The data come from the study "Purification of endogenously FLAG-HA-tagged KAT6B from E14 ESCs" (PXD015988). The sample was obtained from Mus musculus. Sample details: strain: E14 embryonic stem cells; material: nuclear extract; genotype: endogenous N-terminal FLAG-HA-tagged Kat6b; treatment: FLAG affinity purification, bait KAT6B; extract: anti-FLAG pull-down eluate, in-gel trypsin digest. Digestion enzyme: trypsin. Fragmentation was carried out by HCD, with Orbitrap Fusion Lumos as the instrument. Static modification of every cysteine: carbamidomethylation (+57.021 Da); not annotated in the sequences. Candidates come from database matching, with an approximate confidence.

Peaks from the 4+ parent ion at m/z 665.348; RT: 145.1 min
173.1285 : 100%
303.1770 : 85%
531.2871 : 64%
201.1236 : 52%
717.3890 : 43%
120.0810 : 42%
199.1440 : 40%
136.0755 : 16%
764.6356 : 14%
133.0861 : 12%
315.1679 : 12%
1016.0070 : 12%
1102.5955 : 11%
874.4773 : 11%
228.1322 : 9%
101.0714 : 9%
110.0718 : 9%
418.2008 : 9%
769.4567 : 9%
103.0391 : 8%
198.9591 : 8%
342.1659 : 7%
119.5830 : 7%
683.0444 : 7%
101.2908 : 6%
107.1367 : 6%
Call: SILNSITEDVLSHVGTFQSVLDQR
Probability correct: 0.90
Chemical formula: C115H188N32O40; Cleavages seen: 6 of 23; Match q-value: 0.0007; Protein match: Origin recognition complex subunit 2 (Orc2, Q60862); Location: 349-372; Organism: Mus musculus
Matched peaks: {"101.0714": "imm(Q)", "110.0718": "imm(H)", "120.0810": "imm(F)", "173.1285": "a2", "201.1236": "b2", "228.1322": "int. LN", "303.1770": "y2", "315.1679": "int. LNS", "418.2008": "y3", "531.2871": "y4", "717.3890": "y6", "1016.0070": "y18^2+"}